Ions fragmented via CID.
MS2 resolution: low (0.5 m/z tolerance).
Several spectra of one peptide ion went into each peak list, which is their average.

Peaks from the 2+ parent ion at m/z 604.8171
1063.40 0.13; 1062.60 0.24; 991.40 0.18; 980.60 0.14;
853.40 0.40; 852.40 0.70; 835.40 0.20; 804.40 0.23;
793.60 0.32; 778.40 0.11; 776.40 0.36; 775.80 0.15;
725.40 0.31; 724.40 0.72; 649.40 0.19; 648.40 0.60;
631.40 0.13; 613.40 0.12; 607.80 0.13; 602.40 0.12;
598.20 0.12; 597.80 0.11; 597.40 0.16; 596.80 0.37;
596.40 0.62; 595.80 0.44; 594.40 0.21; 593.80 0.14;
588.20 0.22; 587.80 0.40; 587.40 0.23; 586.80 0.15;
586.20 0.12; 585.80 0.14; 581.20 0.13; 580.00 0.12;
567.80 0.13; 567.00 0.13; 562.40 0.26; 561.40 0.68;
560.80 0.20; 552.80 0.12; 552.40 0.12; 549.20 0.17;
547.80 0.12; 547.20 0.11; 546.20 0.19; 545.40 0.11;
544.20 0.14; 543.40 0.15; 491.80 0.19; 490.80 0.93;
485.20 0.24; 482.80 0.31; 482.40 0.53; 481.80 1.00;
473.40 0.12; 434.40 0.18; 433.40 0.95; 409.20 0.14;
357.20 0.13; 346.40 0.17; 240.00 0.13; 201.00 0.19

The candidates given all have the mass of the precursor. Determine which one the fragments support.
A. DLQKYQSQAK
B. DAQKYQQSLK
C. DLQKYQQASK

A, which is DLQKYQSQAK.

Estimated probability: 0.99
Fragment ions:
346.40 → y3
357.20 → b3
433.40 → y4
434.40 → y4 13C
485.20 → b4
490.80 → y8 2+
561.40 → y5
562.40 → y5 13C
595.80 → p-H2O 2+
631.40 → b5-NH3
648.40 → b5
649.40 → b5 13C
724.40 → y6
725.40 → y6 13C
776.40 → b6
852.40 → y7
853.40 → y7 13C
980.60 → y8
991.40 → b8
1062.60 → b9
1063.40 → b9 13C